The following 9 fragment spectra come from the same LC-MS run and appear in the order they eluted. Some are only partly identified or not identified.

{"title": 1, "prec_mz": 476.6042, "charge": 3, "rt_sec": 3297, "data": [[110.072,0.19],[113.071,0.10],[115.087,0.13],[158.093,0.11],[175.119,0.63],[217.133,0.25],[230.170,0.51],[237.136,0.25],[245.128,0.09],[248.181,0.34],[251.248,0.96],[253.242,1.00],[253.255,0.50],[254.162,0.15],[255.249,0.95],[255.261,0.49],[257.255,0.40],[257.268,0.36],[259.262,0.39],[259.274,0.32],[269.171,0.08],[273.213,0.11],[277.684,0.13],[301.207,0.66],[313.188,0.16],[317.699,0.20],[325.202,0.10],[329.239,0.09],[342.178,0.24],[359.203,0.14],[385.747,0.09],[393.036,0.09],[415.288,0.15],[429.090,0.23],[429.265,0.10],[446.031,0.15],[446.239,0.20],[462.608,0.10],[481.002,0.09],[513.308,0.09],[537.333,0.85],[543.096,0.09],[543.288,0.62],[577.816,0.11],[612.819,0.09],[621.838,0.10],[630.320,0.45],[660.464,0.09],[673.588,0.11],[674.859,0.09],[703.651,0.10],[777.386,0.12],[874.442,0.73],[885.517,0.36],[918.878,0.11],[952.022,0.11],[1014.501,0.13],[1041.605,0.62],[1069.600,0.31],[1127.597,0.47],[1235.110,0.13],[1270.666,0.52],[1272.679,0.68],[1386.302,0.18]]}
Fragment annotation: 158.09 y1-17, 175.12 y1, 230.17 whole tag, 269.17 b3-17(2+), 273.21 a1, 277.68 b3(2+), 301.21 b1, 317.70 b4-17(2+), 342.18 y3-17, 359.20 y3, 446.24 y4, 537.33 b3-17, 543.29 y5, 630.32 y6, 777.39 y7, 874.44 y8, 885.52 b6, 1041.61 a8, 1069.60 b8, 1127.60 y10
Ranked matches:
1. (tmt)-APRPFSPSPSR, very high

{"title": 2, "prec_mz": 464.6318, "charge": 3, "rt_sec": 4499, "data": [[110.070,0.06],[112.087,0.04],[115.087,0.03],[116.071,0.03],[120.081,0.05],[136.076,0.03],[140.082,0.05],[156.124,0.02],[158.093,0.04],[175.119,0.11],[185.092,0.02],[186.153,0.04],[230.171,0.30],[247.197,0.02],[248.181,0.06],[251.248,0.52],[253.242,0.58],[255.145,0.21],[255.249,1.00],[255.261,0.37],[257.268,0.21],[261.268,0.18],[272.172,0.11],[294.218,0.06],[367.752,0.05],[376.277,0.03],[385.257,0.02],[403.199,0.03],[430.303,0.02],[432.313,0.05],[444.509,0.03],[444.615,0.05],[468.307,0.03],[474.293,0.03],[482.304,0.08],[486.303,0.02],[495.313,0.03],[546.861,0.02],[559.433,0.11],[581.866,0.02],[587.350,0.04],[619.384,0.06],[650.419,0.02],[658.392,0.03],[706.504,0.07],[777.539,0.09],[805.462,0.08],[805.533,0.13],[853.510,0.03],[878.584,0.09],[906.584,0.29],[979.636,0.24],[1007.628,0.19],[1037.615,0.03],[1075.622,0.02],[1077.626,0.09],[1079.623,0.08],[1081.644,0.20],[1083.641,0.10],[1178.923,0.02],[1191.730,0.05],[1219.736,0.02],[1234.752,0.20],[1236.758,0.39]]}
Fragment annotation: 112.09 immonium R-17, 120.08 immonium F, 158.09 y1-17, 175.12 y1, 230.17 whole tag, 255.15 y2-17, 272.17 y2, 294.22 b1(2+), 367.75 b2(2+), 385.26 y3, 486.30 y4, 495.31 b5-18(2+), 559.43 a1, 587.35 y5, 658.39 y6, 706.50 a2, 777.54 a3, 805.46 y7, 805.53 b3, 878.58 a4, 906.58 b4, 979.64 a5, 1007.63 b5
Ranked matches:
1. (tmt)-K(tmt)FATTIPR, very high

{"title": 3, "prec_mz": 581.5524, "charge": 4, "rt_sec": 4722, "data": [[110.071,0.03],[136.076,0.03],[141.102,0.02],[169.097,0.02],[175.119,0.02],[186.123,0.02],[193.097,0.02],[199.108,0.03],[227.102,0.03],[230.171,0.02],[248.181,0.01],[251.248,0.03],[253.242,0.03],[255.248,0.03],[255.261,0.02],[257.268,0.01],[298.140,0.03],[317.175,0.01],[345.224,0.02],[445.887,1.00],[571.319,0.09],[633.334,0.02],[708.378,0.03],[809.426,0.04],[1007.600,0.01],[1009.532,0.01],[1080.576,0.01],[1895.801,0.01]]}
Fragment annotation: 110.07 immonium H, 175.12 y1, 186.12 y3(2+), 230.17 whole tag, 1009.53 b8, 1080.58 y10
Ranked matches:
1. (tmt)-APSQAPMPHPAVDMVHGVPR, very low
2. (tmt)-DGQELAVADVTSPQTM(ox)LFR, very low
More than one sequence is compatible with the scan.

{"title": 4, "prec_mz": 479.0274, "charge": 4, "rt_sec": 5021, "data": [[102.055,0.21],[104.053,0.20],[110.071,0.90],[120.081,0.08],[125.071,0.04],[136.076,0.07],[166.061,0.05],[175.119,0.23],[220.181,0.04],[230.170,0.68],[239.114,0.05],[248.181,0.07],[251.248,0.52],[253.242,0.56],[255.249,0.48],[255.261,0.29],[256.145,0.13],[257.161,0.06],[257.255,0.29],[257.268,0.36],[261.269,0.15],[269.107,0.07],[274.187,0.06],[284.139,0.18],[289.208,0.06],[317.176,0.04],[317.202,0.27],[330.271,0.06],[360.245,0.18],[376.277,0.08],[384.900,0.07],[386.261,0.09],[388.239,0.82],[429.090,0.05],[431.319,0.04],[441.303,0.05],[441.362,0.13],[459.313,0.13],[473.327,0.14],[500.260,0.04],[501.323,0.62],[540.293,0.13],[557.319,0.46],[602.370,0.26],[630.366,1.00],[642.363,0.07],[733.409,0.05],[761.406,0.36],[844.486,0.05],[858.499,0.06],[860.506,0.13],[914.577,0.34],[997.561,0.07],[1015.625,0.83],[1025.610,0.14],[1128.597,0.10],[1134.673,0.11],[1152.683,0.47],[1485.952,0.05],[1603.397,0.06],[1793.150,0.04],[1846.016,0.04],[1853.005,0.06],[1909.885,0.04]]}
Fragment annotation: 102.06 immonium E, 104.05 immonium M, 110.07 immonium H, 175.12 y1, 230.17 whole tag, 239.11 internal HT, 256.15 internal PW-28, 257.16 y2-17, 269.11 internal MH, 274.19 y2, 284.14 internal PW, 289.21 a1, 317.20 b1, 360.25 a2, 384.90 y7(3+), 388.24 b2, 431.32 internal TK(tmt)-28, 441.30 internal TK(tmt)-18, 459.31 internal TK(tmt), 473.33 a3, 500.26 b7(2+), 501.32 b3, 540.29 y4-17, 557.32 y4, 602.37 a4, 630.37 b4, 642.36 y8(2+), 733.41 a5, 761.41 b5, 914.58 y5, 1015.63 y6, 1134.67 y7-18, 1152.68 y7
Ranked matches:
1. (tmt)-SALEMHTK(tmt)PWVR, very high

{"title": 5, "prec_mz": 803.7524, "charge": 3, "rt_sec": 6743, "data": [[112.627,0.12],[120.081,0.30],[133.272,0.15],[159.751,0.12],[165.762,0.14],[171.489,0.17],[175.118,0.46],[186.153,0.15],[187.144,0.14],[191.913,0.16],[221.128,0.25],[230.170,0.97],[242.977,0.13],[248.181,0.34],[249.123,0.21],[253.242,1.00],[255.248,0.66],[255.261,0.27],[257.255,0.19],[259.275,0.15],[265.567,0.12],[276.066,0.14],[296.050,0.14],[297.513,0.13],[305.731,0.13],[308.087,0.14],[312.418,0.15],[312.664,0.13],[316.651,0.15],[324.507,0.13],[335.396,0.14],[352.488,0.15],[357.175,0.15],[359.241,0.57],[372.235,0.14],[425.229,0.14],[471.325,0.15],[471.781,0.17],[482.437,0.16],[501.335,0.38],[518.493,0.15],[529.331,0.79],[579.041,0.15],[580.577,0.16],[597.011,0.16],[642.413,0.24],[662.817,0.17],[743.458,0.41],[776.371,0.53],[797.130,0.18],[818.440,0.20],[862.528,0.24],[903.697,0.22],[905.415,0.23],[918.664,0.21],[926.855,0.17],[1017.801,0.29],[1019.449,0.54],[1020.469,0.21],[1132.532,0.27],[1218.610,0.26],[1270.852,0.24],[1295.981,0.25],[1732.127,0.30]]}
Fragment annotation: 120.08 immonium F, 175.12 y1, 230.17 whole tag, 357.18 internal INE, 359.24 y3, 372.24 b5(2+), 501.34 a3, 529.33 b3, 642.41 b4, 743.46 b5, 776.37 y7, 905.42 y8, 1019.45 y9, 1132.53 y10
Ranked matches:
1. GNK(tmt)LTFTGTQINEAAC(cam)DLAR, high

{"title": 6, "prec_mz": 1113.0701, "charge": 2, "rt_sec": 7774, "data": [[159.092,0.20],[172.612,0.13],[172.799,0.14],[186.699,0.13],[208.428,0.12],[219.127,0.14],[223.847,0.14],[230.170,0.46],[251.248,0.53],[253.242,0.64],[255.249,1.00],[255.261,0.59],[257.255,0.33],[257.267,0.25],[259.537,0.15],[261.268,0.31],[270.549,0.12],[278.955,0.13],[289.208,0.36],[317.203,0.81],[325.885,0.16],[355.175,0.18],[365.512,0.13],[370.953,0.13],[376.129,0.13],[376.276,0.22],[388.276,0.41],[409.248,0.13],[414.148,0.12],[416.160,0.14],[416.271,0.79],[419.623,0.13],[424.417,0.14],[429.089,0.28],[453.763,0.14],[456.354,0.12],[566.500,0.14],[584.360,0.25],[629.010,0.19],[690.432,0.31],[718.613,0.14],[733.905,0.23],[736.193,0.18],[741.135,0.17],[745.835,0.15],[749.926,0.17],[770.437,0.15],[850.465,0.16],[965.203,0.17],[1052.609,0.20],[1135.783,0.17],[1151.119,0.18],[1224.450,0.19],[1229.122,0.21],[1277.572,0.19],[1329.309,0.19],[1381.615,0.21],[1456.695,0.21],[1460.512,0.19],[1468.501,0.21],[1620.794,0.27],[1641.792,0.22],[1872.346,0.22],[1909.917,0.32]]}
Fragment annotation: 159.09 immonium W, 230.17 whole tag, 289.21 a1, 317.20 b1, 355.18 internal PAW, 376.13 internal SC(cam)Q, 376.28 y1, 388.28 a2, 416.27 b2, 584.36 b4, 690.43 y5, 770.44 b5, 850.47 y6
Ranked matches:
1. (tmt)-SVPAWSC(cam)QMVC(cam)GSGLK(tmt), high

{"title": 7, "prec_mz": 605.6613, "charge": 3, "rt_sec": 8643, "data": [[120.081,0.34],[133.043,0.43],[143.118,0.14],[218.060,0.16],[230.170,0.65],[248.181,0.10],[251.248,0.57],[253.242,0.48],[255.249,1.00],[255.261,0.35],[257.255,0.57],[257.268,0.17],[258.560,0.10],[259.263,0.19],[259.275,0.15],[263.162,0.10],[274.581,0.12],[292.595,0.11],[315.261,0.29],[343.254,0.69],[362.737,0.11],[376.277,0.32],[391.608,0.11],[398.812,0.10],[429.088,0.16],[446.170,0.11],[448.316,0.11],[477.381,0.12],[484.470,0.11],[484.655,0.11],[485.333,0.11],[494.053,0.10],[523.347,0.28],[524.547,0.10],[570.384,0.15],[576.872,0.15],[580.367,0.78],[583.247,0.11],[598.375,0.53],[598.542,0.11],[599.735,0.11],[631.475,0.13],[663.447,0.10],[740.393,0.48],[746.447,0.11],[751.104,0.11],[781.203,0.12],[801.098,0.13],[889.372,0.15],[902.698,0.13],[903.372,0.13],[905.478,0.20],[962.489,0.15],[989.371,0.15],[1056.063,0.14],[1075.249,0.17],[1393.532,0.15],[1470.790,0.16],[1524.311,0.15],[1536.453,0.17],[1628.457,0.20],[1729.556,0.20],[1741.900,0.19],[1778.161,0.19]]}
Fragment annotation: 120.08 immonium F, 133.04 immonium C(cam), 230.17 whole tag, 315.26 a1, 343.25 b1, 376.28 y1, 523.35 y2, 570.38 a4, 580.37 y3, 598.38 b4, 740.39 y4, 905.48 b6, 962.49 b7
Ranked matches:
1. (tmt)-IPASFC(cam)GIC(cam)GFK(tmt), very high

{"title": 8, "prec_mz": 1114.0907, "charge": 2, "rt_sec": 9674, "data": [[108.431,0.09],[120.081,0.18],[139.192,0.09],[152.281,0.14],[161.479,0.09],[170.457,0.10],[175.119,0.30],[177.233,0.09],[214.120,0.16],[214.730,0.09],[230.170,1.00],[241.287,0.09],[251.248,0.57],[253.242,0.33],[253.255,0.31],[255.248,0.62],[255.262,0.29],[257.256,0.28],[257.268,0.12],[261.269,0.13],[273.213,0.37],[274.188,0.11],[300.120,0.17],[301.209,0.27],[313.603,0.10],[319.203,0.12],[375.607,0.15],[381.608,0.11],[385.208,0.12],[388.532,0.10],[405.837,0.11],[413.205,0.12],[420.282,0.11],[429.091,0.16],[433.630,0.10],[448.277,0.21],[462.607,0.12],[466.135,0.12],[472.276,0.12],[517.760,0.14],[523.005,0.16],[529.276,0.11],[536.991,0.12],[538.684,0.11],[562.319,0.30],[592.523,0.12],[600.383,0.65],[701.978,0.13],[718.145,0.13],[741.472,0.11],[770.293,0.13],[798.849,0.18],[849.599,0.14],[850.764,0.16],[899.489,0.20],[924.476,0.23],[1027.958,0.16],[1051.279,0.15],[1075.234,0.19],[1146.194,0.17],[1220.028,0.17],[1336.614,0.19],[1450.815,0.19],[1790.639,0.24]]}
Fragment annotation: 120.08 immonium F, 175.12 y1, 230.17 whole tag, 273.21 a1, 274.19 y2, 300.12 internal PSD, 301.21 b1, 413.21 internal PSDL, 420.28 a2, 448.28 b2, 562.32 b4, 600.38 y5, 899.49 y8, 924.48 b8
Ranked matches:
1. (tmt)-AFGGFTGGFVGTPSDLVNVR, high

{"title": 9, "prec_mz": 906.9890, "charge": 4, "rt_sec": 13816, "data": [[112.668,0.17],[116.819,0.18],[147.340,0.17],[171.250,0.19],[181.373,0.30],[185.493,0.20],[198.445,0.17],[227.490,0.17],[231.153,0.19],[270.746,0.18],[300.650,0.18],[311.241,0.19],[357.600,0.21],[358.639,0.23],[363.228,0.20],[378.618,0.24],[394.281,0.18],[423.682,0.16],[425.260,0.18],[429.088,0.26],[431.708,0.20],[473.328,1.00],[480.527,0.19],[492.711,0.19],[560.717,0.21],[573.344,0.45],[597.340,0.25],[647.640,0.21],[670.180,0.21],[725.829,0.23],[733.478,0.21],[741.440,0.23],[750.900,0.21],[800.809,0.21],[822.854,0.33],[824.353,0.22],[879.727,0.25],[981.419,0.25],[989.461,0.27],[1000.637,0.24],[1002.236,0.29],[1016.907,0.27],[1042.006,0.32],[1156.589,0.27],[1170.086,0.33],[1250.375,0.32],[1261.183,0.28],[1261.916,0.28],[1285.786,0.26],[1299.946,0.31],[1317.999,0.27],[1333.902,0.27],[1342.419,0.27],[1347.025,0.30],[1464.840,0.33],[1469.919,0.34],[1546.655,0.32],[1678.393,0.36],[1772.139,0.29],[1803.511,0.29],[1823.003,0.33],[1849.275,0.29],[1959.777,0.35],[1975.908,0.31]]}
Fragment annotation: 473.33 y2, 573.34 b3, 733.48 y4, 741.44 b5, 1000.64 y7, 1156.59 b9
Ranked matches:
1. (tmt)-TEIPAGTQEYIASISQMFSNNLPVAIFPK(tmt), low

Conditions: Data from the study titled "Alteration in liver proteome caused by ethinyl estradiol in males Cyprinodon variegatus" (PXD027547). This sample is of Cyprinodon variegatus origin. Cleavage enzyme: trypsin. Instrument = LTQ Orbitrap Elite.